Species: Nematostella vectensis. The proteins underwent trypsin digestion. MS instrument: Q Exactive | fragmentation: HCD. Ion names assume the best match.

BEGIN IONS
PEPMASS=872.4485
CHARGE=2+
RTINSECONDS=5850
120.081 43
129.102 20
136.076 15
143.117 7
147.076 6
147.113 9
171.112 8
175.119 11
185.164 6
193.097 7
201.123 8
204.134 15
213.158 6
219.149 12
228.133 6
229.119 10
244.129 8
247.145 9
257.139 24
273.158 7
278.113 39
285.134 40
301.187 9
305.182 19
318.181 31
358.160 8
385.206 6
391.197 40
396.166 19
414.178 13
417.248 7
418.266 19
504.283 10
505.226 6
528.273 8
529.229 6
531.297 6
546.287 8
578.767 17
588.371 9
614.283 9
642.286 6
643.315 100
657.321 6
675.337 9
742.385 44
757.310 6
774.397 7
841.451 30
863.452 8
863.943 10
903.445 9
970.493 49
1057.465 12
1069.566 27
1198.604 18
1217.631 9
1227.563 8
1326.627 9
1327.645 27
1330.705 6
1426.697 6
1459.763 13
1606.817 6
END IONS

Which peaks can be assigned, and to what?
147.113 = y1; 204.134 = y2; 305.182 = y3; 418.266 = y4; 588.371 = y6; 1217.631 = y12; 1330.705 = y13; 1459.763 = y14; 1606.817 = y15; 285.134 = b2; 414.178 = b3; 642.286 = b5; 757.310 = b6; 1057.465 = b9; 529.229 = b9 2+; 578.767 = b10 2+; 1227.563 = b11; 614.283 = b11 2+; 1326.627 = b12; 129.102 = y1-H2O; 396.166 = b3-H2O; 257.139 = a2; 863.452 = prec-H2O 2+; 863.943 = prec-NH3 2+; 358.160 = int(EID); 505.226 = int(FEID); 120.081 = immonium F

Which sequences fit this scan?
#1 HFEIDDSVNVAVLTGK (confidence 99%)

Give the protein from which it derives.
Uncharacterized protein (NEMVEDRAFT_v1g175175, A7SWZ6), residues 66 to 81.